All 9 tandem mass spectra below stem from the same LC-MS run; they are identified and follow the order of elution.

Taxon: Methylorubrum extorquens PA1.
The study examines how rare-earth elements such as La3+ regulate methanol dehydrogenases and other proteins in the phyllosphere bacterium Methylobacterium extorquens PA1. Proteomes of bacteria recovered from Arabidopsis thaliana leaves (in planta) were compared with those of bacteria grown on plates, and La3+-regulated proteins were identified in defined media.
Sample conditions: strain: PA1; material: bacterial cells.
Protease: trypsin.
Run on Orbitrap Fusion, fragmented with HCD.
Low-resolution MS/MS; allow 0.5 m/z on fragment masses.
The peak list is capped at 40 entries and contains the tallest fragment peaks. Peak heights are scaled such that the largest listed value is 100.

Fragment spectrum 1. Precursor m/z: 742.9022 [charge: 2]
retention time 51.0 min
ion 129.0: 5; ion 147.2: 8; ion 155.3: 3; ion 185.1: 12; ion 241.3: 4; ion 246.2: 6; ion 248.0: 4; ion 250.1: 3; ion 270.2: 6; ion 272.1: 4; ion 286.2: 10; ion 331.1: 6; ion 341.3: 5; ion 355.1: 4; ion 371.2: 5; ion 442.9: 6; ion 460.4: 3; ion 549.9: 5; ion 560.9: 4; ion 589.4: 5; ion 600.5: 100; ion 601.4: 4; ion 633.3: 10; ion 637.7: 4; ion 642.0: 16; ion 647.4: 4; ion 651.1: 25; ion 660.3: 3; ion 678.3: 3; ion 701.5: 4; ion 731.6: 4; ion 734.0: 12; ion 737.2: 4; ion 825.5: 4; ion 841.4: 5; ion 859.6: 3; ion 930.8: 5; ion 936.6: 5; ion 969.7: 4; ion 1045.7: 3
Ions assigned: 147.2 y(1) +K, 246.2 y(2) +V, 460.4 y(4) +TI, 589.4 y(5) +E, 660.3 y(6) +A, 731.6 y(7) +A, 859.6 y(8) +Q, 930.8 y(9) +A, 1045.7 y(10) +D, 600.5 y(12)²⁺ +PG, 651.1 y(13)²⁺ +T, 185.1 b(2) +LA, 286.2 b(3) +T, 825.5 b(9), 341.3 y(3)-H2O, 841.4 y(8)-H2O, 642.0 y(13)-H2O²⁺, 734.0 p-H2O²⁺
First choice: LATPGDAQAAETIVK
Certainty: 99%
Other contenders: none close

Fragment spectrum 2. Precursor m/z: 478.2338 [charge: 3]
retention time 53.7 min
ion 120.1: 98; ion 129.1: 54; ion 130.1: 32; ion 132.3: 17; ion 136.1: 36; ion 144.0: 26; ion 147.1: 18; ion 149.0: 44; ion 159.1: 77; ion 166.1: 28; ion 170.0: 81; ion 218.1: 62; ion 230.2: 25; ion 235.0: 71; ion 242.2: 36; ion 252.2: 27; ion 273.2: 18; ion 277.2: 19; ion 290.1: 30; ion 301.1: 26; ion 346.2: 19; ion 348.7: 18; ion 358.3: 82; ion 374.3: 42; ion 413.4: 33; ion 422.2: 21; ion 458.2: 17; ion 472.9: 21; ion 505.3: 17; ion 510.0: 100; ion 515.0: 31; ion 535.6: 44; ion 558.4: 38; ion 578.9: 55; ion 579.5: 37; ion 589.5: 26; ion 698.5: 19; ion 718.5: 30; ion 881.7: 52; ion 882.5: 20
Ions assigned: 147.1 y(1) +K, 218.1 y(2) +A, 374.3 y(4) +GV, 505.3 y(5) +M, 718.5 y(7) +NV, 881.7 y(8) +Y, 510.0 y(9)²⁺ +H, 558.4 y(10)²⁺ +P, 358.3 b(5)²⁺, 129.1 y(1)-H2O, 290.1 a(2), 136.1 immonium Y, 159.1 immonium W, 882.5 y(8) iso1
First choice: WMPHYNVMGVAK
Certainty: 99%
Other contenders: none close

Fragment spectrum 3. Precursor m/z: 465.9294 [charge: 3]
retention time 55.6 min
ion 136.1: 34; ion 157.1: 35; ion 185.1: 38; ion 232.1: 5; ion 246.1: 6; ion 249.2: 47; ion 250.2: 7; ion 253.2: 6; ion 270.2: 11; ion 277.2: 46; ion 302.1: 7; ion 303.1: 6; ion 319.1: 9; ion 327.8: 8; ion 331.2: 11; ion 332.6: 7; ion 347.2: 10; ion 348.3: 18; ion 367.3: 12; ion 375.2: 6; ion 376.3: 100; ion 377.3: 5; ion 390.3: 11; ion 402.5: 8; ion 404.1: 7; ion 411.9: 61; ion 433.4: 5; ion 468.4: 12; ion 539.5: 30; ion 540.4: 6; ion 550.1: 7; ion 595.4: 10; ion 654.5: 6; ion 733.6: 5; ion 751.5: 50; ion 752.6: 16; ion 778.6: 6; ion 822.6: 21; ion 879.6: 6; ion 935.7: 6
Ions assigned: 232.1 y(2) +GR, 331.2 y(3) +V, 402.5 y(4) +A, 539.5 y(5) +H, 654.5 y(6) +D, 327.8 y(6)²⁺, 751.5 y(7) +P, 376.3 y(7)²⁺, 822.6 y(8) +A, 411.9 y(8)²⁺, 935.7 y(9) +L, 468.4 y(9)²⁺, 550.1 y(10)²⁺ +Y, 185.1 b(2) +LA, 733.6 y(7)-H2O, 433.4 a(4), 157.1 a(2) or y(1)-H2O, 270.2 y(5)²⁺ or a(3), 319.1 y(6)-H2O²⁺ or y(6)-NH3²⁺, 367.3 y(10)³⁺ or y(7)-H2O²⁺, 136.1 immonium Y, 540.4 y(5) iso1, 752.6 y(7) iso1
First choice: LALYLAPDHAVGR
Certainty: 99%
Other contenders: none close

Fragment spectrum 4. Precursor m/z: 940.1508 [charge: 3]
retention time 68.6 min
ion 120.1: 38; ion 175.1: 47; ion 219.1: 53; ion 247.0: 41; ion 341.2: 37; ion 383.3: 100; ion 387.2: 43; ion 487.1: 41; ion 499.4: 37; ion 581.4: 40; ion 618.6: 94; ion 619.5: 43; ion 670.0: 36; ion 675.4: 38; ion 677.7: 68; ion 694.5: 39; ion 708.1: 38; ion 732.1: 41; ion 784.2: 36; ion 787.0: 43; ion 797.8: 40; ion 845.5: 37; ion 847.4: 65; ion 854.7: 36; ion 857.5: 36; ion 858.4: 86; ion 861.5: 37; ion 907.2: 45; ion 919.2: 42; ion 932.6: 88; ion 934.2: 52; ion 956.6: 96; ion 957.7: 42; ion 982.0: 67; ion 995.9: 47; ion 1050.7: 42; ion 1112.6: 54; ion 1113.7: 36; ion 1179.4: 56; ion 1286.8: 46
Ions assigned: 175.1 y(1) +R, 383.3 y(3) +AH, 581.4 y(5) +VV, 499.4 y(8)²⁺ +QC(cam)Q, 1112.6 y(9) +D, 1286.8 y(23)²⁺, 858.4 y(23)³⁺, 857.5 b(8), 956.6 b(9) +V, 797.8 b(15)²⁺, 219.1 a(2), 934.2 p-H2O³⁺, 120.1 immonium F, 957.7 b(9) iso1, 1113.7 y(9) iso1
First choice: VFTDAGEHVPVTVLQIDQC(cam)QVVAHR
Certainty: 90%
Other contenders: none close

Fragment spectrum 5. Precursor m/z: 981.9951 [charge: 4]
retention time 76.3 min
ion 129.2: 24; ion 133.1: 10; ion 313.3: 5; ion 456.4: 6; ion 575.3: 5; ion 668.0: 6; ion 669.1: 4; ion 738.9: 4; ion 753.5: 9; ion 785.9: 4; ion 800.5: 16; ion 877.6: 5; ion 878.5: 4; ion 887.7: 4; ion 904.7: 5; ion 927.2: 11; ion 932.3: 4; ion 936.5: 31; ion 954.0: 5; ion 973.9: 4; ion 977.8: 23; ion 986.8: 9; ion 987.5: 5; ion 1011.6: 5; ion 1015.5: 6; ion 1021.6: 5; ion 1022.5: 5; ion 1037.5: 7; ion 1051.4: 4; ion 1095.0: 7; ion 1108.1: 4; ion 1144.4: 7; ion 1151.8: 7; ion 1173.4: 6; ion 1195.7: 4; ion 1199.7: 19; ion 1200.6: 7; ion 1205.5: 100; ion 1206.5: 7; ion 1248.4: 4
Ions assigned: 456.4 y(4), 753.5 y(7) +PTV, 1011.6 y(9) +EE, 668.0 y(12)²⁺ +GEH, 1144.4 y(20)²⁺, 313.3 b(3) +LAK, 927.2 b(18)²⁺, 977.8 p-H2O⁴⁺
First choice: LAKPASALLSDIDKNTVDFQANYDGEHEEPTVLPAR
Certainty: 90%
Other contenders: none close

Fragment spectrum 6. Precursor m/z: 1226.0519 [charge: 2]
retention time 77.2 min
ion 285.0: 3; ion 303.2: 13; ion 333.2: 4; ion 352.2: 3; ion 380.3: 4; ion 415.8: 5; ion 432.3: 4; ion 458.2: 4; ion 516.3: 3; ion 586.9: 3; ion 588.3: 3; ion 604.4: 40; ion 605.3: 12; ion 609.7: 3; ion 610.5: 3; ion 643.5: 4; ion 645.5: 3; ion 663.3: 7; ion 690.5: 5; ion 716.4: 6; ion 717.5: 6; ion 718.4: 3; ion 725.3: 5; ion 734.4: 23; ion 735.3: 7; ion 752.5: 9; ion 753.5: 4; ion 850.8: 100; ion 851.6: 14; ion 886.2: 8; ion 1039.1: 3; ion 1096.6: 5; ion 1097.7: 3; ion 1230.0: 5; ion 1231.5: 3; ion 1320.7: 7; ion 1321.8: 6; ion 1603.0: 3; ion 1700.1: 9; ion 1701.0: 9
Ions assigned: 303.2 y(3) +GVK, 604.4 y(6) +PGF, 717.5 y(7) +I, 1320.7 y(12), 1700.1 y(16), 850.8 y(16)²⁺, 886.2 y(17)²⁺ +A, 752.5 b(8), 432.3 y(4)-H2O, 516.3 b(6)-H2O, 663.3 b(7)-H2O, 734.4 b(8)-H2O, 605.3 y(6) iso1, 718.4 y(7) iso1, 735.3 b(8)-H2O iso1, 1321.8 y(12) iso1, 1701.0 y(16) iso1
First choice: GSC(cam)ATGFAPPNAPC(cam)AC(cam)DIPGFGVK
Certainty: 90%
Other contenders: none close

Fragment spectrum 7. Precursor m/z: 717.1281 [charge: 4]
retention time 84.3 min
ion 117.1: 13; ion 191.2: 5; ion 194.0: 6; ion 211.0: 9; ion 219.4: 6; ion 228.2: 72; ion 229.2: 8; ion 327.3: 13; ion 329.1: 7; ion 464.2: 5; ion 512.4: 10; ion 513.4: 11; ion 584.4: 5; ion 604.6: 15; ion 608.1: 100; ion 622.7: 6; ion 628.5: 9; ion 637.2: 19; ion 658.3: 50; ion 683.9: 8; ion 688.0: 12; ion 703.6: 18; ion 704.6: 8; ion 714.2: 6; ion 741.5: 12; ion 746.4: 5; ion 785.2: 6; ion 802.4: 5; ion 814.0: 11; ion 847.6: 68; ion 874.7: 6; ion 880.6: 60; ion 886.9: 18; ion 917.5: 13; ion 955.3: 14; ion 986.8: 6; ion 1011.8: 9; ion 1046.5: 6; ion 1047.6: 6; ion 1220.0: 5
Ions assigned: 117.1 y(2)²⁺ +GR, 513.4 y(5) +AIP, 628.5 y(6) +D, 741.5 y(7) +I, 658.3 y(13)²⁺, 886.9 y(17)²⁺, 955.3 y(18)²⁺ +H, 637.2 y(18)³⁺, 1011.8 y(19)²⁺ +I, 1220.0 y(23)²⁺, 847.6 y(24)³⁺ +T, 880.6 y(25)³⁺ +V, 228.2 b(2) +VQ, 327.3 b(3) +V
First choice: VQVTSDDVIHSWAIPSFGGKIDAIPGR
Certainty: 99%
Other contenders: none close

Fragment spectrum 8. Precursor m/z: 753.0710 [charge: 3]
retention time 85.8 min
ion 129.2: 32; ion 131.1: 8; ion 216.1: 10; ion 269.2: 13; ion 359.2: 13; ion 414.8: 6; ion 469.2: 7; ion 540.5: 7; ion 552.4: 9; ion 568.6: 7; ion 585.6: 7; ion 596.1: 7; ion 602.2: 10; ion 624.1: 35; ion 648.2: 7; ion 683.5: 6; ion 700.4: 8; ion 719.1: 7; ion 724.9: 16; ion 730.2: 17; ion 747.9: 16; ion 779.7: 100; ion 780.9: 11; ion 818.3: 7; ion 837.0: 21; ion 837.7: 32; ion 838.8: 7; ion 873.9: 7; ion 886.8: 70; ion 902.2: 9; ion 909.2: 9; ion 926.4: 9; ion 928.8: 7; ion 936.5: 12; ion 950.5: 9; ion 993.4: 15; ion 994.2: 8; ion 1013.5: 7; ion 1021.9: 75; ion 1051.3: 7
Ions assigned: 359.2 y(3) +ALR, 602.2 y(6) +GAD, 624.1 y(11)²⁺, 779.7 y(14)²⁺ +PVD, 837.0 y(15)²⁺ +D, 886.8 y(16)²⁺ +V, 936.5 y(17)²⁺ +V, 1021.9 y(19)²⁺ +GN, 216.1 b(2) +SK, 700.4 b(7), 469.2 b(5)-NH3, 993.4 y(18)²⁺ or b(10)-H2O
First choice: SKGNVVDPVDLIDRFGADALR
Certainty: 90%
Other contenders: none close

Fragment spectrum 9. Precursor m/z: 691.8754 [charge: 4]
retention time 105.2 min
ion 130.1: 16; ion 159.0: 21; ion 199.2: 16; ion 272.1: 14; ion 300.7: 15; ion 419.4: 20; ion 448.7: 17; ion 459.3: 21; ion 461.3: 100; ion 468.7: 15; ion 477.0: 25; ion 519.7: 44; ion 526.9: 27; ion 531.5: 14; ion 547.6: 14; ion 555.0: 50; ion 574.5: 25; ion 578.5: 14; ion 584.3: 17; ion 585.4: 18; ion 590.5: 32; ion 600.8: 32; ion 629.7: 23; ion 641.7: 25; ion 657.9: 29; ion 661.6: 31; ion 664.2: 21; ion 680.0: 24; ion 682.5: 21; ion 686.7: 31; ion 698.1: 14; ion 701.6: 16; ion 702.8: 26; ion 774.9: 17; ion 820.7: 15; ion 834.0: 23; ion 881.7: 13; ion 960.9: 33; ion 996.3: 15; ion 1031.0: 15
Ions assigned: 461.3 y(5), 574.5 y(6) +L, 661.6 y(7) +S, 701.6 y(14)²⁺, 600.8 y(19)³⁺, 519.7 b(10)²⁺, 555.0 b(11)²⁺ +A, 590.5 b(12)²⁺ +A, 682.5 b(14)²⁺ +LA, 996.3 b(20)²⁺, 960.9 b(19)²⁺ or y(10)
First choice: TGWRVPPGDAAALAEALKDALSLGASAR
Certainty: 90%
Other contenders: none close